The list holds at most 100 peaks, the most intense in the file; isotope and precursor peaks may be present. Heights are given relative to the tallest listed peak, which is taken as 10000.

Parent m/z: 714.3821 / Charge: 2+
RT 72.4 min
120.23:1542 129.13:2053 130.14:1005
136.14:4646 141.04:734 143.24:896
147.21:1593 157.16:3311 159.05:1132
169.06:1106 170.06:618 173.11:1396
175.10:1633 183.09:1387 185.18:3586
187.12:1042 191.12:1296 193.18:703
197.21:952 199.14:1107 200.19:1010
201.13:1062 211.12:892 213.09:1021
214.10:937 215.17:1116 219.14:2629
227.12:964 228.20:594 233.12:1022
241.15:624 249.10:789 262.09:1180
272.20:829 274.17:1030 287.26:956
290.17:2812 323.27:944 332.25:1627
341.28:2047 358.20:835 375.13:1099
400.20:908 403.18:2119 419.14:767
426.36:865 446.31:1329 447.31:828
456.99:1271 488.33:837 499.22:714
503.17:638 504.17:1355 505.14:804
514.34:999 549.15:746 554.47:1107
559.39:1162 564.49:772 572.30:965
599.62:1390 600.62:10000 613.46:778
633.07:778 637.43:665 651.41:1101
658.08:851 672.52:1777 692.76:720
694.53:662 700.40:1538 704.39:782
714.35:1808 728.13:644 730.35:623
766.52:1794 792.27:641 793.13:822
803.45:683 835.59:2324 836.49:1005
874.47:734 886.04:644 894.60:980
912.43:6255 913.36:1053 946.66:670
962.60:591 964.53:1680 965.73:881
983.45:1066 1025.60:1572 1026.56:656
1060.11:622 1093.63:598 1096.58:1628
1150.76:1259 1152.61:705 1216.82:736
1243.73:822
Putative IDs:
  IAFALPDKYFDK (prob. 0.99)
Chemical formula: C70H102N14O18 | Monoisotopic mass: 1426.7497 Da | Intensity explained: 31% | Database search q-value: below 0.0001 | Protein match: Triosephosphate isomerase (tpiA, A0QWW4) | Location: 27-38 | Species: Mycolicibacterium smegmatis | Precursor neutral mass: 1426.750 Da
Peak labels: {"912.43": "y7", "136.14": "imm. Y", "185.18": "b2", "157.16": "a2", "403.18": "b4", "129.13": "y1-H2O", "1096.58": "y9", "332.25": "b3", "147.21": "y1", "1025.60": "y8", "120.23": "imm. F", "700.40": "y5", "456.99": "y7++", "262.09": "y2", "913.36": "y7 isotope", "572.30": "y4", "658.08": "y11++", "488.33": "a5", "1243.73": "y10", "613.46": "b6", "1026.56": "y8 isotope"}

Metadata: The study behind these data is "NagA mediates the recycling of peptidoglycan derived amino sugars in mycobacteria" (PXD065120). Material from Mycolicibacterium smegmatis was analysed. Conditions of this sample: material: whole cells; medium: Middlebrook 7H9; time: mid-exponential phase (OD600 0.8); genotype: wild type. Protease for the digest: trypsin. Mass spectrometer used: Orbitrap Fusion. Fragment m/z values are accurate only to about 0.5.